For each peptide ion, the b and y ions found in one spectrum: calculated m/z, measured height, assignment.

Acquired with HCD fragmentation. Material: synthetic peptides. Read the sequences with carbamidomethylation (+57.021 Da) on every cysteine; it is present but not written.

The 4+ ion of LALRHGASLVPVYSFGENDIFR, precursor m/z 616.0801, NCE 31
175.119	11	y1
185.128	5	b2
322.187	11	y2
372.561	4	b11(3+)
403.735	11	b8(2+)
435.271	13	y3
460.277	45	b9(2+)
488.949	4	b14(3+)
499.241	9	y8(2+)
509.811	100	b10(2+)
542.757	2	y9(2+)
550.298	10	y4
558.338	32	b11(2+)
607.872	53	b12(2+)
624.288	2	y10(2+)
664.341	25	y5
689.404	13	b13(2+)
719.431	3	b7
722.349	3	y12(2+)
732.920	13	b14(2+)
793.384	21	y6
806.463	3	b8
834.965	2	b16(2+)
850.405	71	y7
919.547	8	b9
997.474	16	y8
1018.616	51	b10
1084.506	18	y9
1247.569	4	y10

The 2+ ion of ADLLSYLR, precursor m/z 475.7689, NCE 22
175.119	3	y1
187.071	13	b2
288.203	3	y2
300.155	45	b3
382.737	15	y6(2+)
413.239	10	b4
440.250	1	y7(2+)
451.266	13	y3
500.271	3	b5
538.298	100	y4
651.382	57	y5
764.466	22	y6
879.493	4	y7

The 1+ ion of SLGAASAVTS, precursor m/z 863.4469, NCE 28
201.123	12	b2
207.098	15	y2
258.145	35	b3
306.166	6	y3
329.182	50	b4
400.219	62	b5
464.235	8	y5
487.251	35	b6
535.272	6	y6
558.288	100	b7
657.357	60	b8
663.331	6	y8
758.404	26	b9

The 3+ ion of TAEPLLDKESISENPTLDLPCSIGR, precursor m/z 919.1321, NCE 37
173.092	43	b2
175.119	12	y1
232.140	11	y2
302.135	13	b3
345.174	9	y6(2+)
345.224	4	y3
399.187	5	b4
432.257	9	y4
512.271	4	b5
592.287	11	y5
599.322	2	b11(2+)
614.821	2	y11(2+)
689.340	100	y6
802.424	75	y7
868.477	2	b8
917.451	46	y8
997.520	5	b9
1030.535	29	y9
1084.552	5	b10
1131.583	16	y10
1197.636	3	b11
1227.631	2	y22(2+)
1228.635	31	y11
1342.678	4	y12
1471.721	2	y13
1527.754	2	b14
1558.753	3	y14

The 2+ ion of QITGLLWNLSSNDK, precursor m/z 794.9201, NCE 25
147.113	4	y1
242.150	37	b2
262.140	4	y2
343.198	9	b3
376.183	6	y3
400.219	10	b4
463.215	16	y4
513.303	19	b5
538.772	3	y9(2+)
550.247	33	y5
623.825	2	y11(2+)
626.387	12	b6
663.331	17	y6
674.349	11	y12(2+)
777.374	58	y7
812.466	4	b7
926.509	2	b8
963.453	100	y8
1039.594	3	b9
1076.537	64	y9
1189.621	7	y10
1246.643	25	y11
1347.690	62	y12

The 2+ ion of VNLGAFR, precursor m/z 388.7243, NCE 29
175.119	15	y1
214.119	58	b2
322.187	7	y2
327.203	2	b3
393.224	20	y3
450.246	96	y4
563.330	100	y5
677.373	67	y6

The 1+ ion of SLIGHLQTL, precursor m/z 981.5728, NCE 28
474.292	5	y4
508.288	75	b5
611.351	24	y5
621.372	100	b6
668.373	35	y6
749.430	85	b7
781.457	23	y7
850.478	36	b8

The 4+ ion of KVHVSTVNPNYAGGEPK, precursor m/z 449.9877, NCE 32
147.113	13	y1
228.171	1	b2
244.166	100	y2
251.154	8	b7(3+)
276.169	1	b5(2+)
279.648	2	y6(2+)
326.692	6	b6(2+)
365.230	9	b3
373.208	2	y3
376.227	16	b7(2+)
430.230	6	y4
433.248	47	b8(2+)
464.298	7	b4
466.727	3	y9(2+)
481.775	7	b9(2+)
487.251	80	y5
538.796	6	b10(2+)
551.330	4	b5
558.288	38	y6
620.328	2	b11(2+)
652.378	8	b6
721.352	14	y7
751.446	13	b7
835.394	2	y8
865.489	17	b8

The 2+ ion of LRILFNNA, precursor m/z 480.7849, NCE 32
204.098	14	y2
270.192	21	b2
318.141	3	y3
379.240	4	b6(2+)
383.277	19	b3
436.261	3	b7(2+)
465.209	2	y4
496.361	100	b4
643.429	63	b5
757.472	69	b6
871.515	9	b7